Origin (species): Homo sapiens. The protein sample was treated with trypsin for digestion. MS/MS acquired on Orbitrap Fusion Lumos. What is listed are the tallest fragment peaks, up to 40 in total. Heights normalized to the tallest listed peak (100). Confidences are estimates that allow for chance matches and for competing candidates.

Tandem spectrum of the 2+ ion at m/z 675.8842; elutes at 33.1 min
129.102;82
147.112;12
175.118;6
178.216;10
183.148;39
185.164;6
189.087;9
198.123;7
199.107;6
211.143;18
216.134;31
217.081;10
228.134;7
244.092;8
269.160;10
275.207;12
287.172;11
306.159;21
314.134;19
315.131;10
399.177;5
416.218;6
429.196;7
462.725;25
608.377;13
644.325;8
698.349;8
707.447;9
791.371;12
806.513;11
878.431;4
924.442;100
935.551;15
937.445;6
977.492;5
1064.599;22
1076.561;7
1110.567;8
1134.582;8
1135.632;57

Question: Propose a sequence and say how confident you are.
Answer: SKAEEVVSFVKK
Posterior probability: 99%
Alternative assignments: -

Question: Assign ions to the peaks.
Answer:
147.11  y1
275.21  y2
608.38  y5
707.45  y6
806.51  y7
935.55  y8
1064.60  y9
1135.63  y10
216.13  b2
287.17  b3
416.22  b4
644.33  b6
977.49  b9
1076.56  b10
129.10  y1-H2O
198.12  b2-H2O
199.11  b2-NH3
269.16  b3-H2O
429.20  int. AEEV

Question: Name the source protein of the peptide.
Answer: FUN14 domain-containing protein 2 (FUNDC2, Q9BWH2), residues 160 to 171.